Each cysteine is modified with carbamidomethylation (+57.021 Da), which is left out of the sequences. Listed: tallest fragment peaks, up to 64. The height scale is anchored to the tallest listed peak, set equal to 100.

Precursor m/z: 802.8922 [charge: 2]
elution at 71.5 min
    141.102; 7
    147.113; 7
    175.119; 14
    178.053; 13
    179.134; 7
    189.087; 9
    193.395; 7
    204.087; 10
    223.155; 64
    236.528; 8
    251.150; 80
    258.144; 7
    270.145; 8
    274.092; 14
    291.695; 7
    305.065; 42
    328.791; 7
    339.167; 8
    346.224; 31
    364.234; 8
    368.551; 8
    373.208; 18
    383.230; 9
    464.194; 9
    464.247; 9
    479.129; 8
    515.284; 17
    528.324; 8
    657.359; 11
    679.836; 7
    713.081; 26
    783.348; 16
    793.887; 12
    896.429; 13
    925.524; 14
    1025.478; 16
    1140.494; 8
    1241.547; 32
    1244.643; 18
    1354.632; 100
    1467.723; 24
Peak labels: y1 +R (175.119), y3 +CE (464.194), y6 +GYV (783.348), y7 +L (896.429), y8 +E (1025.478), y9 +D (1140.494), y10 +T (1241.547), y11 +L (1354.632), y12 +L (1467.723), b2 +HL (251.150), b3 +L (364.234), b3-18 (346.224), a2 (223.155), p-18^2 (793.887)
Sequences that fit:
* HLLTDELGYVCER, probability 99%
PTMs: only the fixed ones
Formula: C69H109N19O23S
Calculated mass: 1603.7664 Da
Share of listed intensity explained: 58%
Cleavages seen: 9 of 12
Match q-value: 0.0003
Protein match: SREBP regulating gene protein (Spring1, Q8BTG6)
Stretches of unproven order: G8-V10, C11-E12

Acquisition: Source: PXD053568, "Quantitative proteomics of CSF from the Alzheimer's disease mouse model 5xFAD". The sample was prepared from Mus musculus. The sample: material: cerebrospinal fluid. Proteins were cut into peptides with trypsin. Peptides were fragmented with HCD and the spectra were recorded on Q Exactive HF.